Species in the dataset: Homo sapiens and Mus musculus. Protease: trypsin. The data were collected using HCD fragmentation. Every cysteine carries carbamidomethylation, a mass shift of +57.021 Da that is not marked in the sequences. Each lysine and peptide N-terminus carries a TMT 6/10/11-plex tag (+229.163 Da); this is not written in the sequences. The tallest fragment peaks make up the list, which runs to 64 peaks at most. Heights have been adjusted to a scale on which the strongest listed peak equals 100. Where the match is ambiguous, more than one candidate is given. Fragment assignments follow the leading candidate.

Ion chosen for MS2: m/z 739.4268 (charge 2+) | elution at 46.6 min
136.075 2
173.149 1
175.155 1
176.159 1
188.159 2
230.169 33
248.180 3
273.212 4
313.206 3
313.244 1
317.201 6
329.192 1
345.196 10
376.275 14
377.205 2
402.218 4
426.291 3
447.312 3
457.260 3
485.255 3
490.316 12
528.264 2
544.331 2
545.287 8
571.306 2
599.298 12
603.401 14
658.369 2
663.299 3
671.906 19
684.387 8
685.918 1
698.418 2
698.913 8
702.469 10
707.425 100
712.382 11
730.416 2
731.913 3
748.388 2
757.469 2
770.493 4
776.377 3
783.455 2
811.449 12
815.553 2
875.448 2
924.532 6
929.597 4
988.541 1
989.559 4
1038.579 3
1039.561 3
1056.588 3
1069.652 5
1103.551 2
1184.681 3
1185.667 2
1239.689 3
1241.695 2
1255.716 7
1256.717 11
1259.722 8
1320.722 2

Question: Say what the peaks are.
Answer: {"y1": 376.275, "y2": 490.316, "y3": 603.401, "y4": 702.469, "y5": 815.553, "y6": 929.597, "b1": 345.196, "b2": 402.218, "b4": 663.299, "b5": 776.377, "b6": 875.448, "y8-CH4SO": 1069.652, "b3-CH4SO": 485.255, "b4-CH4SO": 599.298, "b5-CH4SO": 712.382, "b6-CH4SO": 811.449, "b7-CH4SO": 924.532, "b8-CH4SO": 1038.579, "a1": 317.201, "a5": 748.388, "prec-CH4SO++": 707.425, "prec-H2O++": 730.416, "cleaved tag": 230.169}

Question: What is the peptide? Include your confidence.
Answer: DGM[Oxidation]NIVLNK
Est. probability: 99%

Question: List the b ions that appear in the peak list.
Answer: b1, b2, b4, b5 and b6.

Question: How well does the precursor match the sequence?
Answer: The error is +1.0 ppm, given a calculated m/z of 739.4261.